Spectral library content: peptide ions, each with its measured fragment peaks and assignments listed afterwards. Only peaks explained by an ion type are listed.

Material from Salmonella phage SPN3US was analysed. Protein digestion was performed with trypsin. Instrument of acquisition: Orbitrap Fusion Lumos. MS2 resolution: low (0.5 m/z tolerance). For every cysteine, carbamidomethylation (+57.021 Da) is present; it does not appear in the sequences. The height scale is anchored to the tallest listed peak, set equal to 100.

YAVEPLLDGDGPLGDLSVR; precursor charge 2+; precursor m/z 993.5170
(175.2 30) [y1]
(207.2 35) [a2]
(235.1 100) [b2]
(334.1 24) [b3]
(344.1 14) [y3-NH3]
(361.2 15) [y3]
(474.3 49) [y4]
(475.2 15) [y4 iso1]
(646.3 21) [y6]
(762.5 20) [y15^2]
(856.4 15) [y8]
(913.4 74) [y9]
(1085.4 35) [y11]
(1200.5 20) [y12]
ID confidence: 0.99

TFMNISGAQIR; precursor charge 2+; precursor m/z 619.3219
(104.1 8) [imm(M)]
(120.2 29) [imm(F)]
(157.1 8) [y1-H2O]
(175.2 50) [y1]
(221.2 100) [a2]
(249.1 46) [b2]
(494.2 7) [b4]
(544.3 28) [y5]
(610.4 9) [parent-H2O^2]
(613.3 7) [y6-H2O]
(631.3 93) [y6]
(632.2 9) [y6 iso1]
(744.4 29) [y7]
(858.4 40) [y8]
(859.4 6) [y8 iso1]
(989.4 41) [y9]
(990.4 7) [y9 iso1]
(1063.4 14) [b10]
ID confidence: 0.99

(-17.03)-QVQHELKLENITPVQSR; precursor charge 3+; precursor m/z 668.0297
(110.1 23) [imm(H)]
(175.2 16) [y1]
(211.2 10) [b2]
(390.2 11) [y3]
(448.2 11) [a4]
(476.2 9) [b4]
(480.5 12) [b8^2]
(489.3 11) [y4]
(522.4 9) [y9^2]
(586.3 100) [y5]
(605.2 25) [b5]
(643.3 17) [y11^2]
(687.3 40) [y6]
(718.3 24) [b6]
(800.4 13) [y7]
(914.5 10) [y8 or b16^2]
ID confidence: 0.99

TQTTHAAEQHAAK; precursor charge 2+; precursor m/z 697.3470
(110.2 39) [imm(H)]
(129.1 12) [y1-H2O]
(147.2 14) [y1]
(218.2 24) [y2]
(230.1 53) [b2]
(289.2 24) [y3]
(313.2 8) [b3-H2O]
(331.2 15) [b3]
(414.3 15) [b4-H2O]
(426.3 20) [y4]
(482.1 46) [y9^2]
(523.3 80) [y10-H2O^2]
(532.4 14) [y10^2]
(537.4 19) [y5-NH3]
(541.3 100) [a5]
(551.3 46) [b5-H2O]
(553.4 43) [b10^2]
(569.3 30) [b5]
(583.1 42) [y11^2]
(588.9 46) [b11^2]
(624.4 26) [b12^2]
(640.3 19) [b6]
(688.6 39) [parent-H2O^2]
(711.4 10) [b7]
(754.4 38) [y7]
(825.5 55) [y8]
(840.4 13) [b8]
(962.5 36) [y9]
(968.5 29) [b9]
(1063.6 23) [y10]
(1105.5 10) [b10]
(1164.6 24) [y11]
ID confidence: 0.99

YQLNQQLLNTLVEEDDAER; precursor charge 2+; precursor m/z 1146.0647
(175.1 43) [y1]
(275.2 17) [b2-NH3]
(292.2 100) [b2]
(375.3 39) [y3]
(405.3 22) [b3]
(490.2 41) [y4]
(502.2 12) [b4-NH3]
(519.3 19) [b4]
(605.3 23) [y5]
(647.3 21) [b5]
(734.3 24) [y6]
(758.3 19) [b6-NH3]
(775.5 15) [b6]
(863.3 63) [y7]
(871.4 11) [b7-NH3]
(962.4 56) [y8]
(1075.5 20) [y9]
(1176.6 26) [y10]
(1290.5 27) [y11]
(1403.6 24) [y12]
ID confidence: 0.99